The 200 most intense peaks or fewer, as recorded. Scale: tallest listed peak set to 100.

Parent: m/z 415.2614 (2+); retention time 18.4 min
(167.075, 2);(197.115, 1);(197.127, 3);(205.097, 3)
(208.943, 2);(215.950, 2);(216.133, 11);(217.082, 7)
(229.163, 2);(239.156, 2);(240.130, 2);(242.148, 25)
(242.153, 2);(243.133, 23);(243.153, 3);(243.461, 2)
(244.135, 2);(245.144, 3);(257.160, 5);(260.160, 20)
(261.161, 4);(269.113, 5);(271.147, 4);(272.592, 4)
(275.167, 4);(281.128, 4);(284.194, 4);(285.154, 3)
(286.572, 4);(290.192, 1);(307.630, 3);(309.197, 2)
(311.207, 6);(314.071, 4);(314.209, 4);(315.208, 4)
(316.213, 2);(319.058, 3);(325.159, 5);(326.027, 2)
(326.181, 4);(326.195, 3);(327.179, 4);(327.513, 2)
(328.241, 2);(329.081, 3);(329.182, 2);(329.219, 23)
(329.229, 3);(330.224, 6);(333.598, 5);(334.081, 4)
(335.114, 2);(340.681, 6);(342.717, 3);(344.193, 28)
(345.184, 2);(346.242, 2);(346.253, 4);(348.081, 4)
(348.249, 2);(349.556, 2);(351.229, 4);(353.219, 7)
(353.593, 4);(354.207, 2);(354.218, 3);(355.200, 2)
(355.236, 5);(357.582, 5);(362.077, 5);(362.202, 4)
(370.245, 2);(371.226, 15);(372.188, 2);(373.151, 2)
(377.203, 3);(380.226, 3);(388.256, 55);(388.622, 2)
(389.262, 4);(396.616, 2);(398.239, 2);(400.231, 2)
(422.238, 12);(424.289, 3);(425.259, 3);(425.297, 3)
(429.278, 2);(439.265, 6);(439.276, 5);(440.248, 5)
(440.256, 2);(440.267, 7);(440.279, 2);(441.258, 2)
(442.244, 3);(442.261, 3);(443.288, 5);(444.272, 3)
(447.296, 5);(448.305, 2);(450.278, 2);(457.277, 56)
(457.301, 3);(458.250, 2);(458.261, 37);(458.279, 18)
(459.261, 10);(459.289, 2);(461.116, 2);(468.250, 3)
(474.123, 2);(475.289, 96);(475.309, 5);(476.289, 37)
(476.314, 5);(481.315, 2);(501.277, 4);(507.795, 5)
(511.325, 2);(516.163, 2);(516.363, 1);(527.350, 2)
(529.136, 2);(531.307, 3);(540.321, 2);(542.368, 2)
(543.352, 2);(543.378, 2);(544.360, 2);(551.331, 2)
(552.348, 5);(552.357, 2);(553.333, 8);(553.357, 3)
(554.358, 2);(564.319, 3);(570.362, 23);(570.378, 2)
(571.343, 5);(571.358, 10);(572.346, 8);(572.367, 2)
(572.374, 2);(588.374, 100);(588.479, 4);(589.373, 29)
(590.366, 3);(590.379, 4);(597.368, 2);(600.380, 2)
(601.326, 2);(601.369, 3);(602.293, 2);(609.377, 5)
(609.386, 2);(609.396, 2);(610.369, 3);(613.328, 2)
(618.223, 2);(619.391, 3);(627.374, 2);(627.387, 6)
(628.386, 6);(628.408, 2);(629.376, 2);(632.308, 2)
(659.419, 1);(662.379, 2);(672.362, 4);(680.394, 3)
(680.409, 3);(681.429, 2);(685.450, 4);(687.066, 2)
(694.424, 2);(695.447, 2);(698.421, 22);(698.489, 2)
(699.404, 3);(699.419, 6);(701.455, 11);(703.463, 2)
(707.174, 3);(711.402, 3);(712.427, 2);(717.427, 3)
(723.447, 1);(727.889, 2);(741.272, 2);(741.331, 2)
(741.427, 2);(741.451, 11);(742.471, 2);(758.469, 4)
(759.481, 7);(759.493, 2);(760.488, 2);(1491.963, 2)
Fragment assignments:
260.160  y2 +QL
388.256  y3 +K
475.289  y4 +S
588.374  y5 +I
701.455  y6 +L
351.229  y6(2+)
242.148  b2 +QL
355.236  b3 +I
442.261  b4 +S
570.362  b5 +K
698.421  b6 +Q
243.133  y2-NH3
370.245  y3-H2O
371.226  y3-NH3
457.277  y4-H2O
458.261  y4-NH3
571.343  y5-NH3
342.717  y6-NH3(2+)
552.348  b5-H2O
553.333  b5-NH3
680.409  b6-H2O
542.368  a5
216.133  internal-SK
257.160  internal-KQ
311.207  internal-ISK-H2O
314.209  internal-LIS
326.181  internal-SKQ-H2O
329.219  internal-ISK
344.193  internal-SKQ
243.153  b2+i
244.135  y2-NH3+i
261.161  y2+i
330.224  internal-ISK+i
389.262  y3+i
459.261  y4-NH3+i
476.289  y4+i
589.373  y5+i
590.379  y5+2i
699.419  b6+i
Peptide call: QLISKQL (possible, 60%); else AGIISKQL (unlikely, 25%)
More than one peptide fits the precursor and some of the fragments.
Observed mass: 828.508 Da

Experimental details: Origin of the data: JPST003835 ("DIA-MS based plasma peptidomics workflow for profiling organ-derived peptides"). Taxonomy: Mus musculus. Conditions of this sample: material: plasma; extract: endogenous peptide extract. The spectra come from peptides that were not subjected to protease digestion. The data come from timsTOF HT.